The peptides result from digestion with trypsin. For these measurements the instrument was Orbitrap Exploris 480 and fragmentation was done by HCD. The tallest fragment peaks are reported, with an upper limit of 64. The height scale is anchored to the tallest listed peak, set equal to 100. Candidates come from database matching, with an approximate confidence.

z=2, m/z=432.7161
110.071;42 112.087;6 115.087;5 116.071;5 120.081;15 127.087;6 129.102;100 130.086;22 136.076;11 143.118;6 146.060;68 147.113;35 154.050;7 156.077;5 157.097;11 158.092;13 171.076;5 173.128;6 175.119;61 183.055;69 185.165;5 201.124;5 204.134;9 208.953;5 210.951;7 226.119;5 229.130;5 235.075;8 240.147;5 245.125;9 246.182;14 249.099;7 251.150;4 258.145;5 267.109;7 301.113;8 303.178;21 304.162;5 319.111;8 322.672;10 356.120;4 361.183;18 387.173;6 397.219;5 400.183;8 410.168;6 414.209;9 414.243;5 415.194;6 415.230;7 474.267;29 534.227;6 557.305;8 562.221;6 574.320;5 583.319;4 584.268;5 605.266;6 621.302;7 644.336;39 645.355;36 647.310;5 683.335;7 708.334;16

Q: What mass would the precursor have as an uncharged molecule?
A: 863.418 Da. Working: subtract the proton mass 1.00728 from the m/z, then multiply by 2.

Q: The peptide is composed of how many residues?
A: 8 residues.

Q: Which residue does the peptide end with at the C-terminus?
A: Residue: arginine (R).

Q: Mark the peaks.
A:
175.119  y1 +R
361.183  y3 +AD
474.267  y4 +I
621.302  y5 +M[+15.9949]
708.334  y6 +S
157.097  b2 +GV
158.092  y1-NH3
557.305  y5-CH4SO
644.336  y6-CH4SO
226.119  b3-H2O
129.102  a2
112.087  immonium R-NH3

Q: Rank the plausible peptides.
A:
1. GVSM[+15.9949]IADR (confidence 99%)

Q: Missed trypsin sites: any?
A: Zero missed sites.

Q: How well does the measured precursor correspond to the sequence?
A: Theoretical m/z 432.7158; mass error +0.6 ppm.

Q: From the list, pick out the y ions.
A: y1, y3, y4, y5 and y6.